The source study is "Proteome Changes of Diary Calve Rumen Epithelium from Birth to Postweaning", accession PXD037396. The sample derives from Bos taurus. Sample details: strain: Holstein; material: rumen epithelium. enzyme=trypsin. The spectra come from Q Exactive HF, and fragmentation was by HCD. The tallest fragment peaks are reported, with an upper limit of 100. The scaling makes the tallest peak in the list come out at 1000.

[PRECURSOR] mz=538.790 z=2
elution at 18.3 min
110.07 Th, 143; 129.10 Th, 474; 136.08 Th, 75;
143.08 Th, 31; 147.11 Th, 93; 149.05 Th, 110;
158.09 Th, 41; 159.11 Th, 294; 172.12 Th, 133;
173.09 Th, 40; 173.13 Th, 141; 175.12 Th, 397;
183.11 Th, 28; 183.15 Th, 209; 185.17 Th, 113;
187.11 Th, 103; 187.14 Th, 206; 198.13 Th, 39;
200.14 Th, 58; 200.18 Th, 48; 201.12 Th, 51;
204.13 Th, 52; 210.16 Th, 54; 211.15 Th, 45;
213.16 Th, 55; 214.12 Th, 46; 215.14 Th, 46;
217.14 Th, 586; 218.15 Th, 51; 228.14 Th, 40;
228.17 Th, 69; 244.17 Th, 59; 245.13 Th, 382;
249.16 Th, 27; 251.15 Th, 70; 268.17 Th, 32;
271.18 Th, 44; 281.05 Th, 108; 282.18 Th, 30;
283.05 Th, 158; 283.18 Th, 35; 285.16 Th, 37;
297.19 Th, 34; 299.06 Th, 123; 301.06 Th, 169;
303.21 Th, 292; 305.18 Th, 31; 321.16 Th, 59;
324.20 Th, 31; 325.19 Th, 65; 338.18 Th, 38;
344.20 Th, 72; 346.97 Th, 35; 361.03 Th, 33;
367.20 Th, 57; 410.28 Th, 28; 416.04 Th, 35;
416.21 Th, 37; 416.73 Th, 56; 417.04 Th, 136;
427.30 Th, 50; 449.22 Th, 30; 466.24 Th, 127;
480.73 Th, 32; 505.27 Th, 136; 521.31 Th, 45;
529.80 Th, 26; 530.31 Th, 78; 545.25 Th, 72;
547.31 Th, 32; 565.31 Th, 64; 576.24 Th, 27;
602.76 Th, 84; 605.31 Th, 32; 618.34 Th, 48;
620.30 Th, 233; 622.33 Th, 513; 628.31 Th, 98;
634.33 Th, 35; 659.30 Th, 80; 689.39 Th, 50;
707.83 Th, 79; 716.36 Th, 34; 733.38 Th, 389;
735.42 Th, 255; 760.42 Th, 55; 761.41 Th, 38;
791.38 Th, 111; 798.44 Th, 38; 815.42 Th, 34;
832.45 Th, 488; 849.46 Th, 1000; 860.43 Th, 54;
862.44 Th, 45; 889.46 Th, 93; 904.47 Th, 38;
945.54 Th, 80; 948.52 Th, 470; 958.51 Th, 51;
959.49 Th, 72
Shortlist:
1. MLVLDSDKR (0.99)
Chemical formula: C45H81N13O15S; Calculated monoisotopic mass: 1075.5696 Da; Taxon: Bos taurus; Residues whose order the peaks leave open: S6-D7
Labelled peaks: 175.12 (y1), 303.21 (y2), 505.27 (y4), 620.30 (y5), 733.38 (y6), 367.20 (y6²⁺), 832.45 (y7), 416.73 (y7²⁺), 945.54 (y8), 245.13 (b2), 344.20 (b3), 158.09 (y1-NH3), 716.36 (y6-NH3), 815.42 (y7-NH3), 217.14 (a2)
Further peaks fit a co-eluting peptide: KVNLGVGAYR [z=2] - 228.17 (b2), 338.18 (y2), 466.24 (y4), 565.31 (y5), 622.33 (y6), 735.42 (y7), 849.46 (y8), 948.52 (y9)